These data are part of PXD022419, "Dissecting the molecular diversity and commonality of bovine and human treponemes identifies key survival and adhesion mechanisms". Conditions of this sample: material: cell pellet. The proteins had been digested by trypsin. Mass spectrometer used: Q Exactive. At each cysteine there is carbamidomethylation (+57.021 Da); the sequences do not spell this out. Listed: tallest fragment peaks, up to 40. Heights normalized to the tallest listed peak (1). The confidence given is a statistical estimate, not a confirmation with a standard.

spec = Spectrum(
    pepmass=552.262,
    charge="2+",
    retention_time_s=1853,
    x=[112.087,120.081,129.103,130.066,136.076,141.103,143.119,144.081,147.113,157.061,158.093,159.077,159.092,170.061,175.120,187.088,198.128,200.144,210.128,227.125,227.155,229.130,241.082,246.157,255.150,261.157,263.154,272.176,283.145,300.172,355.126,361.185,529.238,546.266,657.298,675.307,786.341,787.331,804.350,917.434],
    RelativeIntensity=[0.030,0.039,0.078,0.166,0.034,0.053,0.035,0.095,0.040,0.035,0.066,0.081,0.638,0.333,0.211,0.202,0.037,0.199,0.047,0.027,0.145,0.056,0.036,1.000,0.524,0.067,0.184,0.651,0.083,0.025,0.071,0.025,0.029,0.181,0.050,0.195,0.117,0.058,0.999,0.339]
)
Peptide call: WIEENADAR
Certainty: confident, 99%
Chemical formula: C47H70N14O17
Backbone bonds with an ion: 7 of 8
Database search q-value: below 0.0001
Neutral mass: 1102.509 Da
Order taken from the database: N5-A6
Fragment ions:
| m/z | ion |
|---|---|
| 112.09 | R-NH3 immonium |
| 158.09 | y1-NH3 |
| 159.09 | W immonium |
| 175.12 | y1 |
| 229.13 | y2-NH3 |
| 246.16 | y2 |
| 272.18 | a2 |
| 300.17 | b2 |
| 361.19 | y3 |
| 529.24 | y5-NH3 |
| 546.27 | y5 |
| 657.30 | y6-H2O |
| 675.31 | y6 |
| 786.34 | y7-H2O |
| 787.33 | y7-NH3 |
| 804.35 | y7 |
| 917.43 | y8 |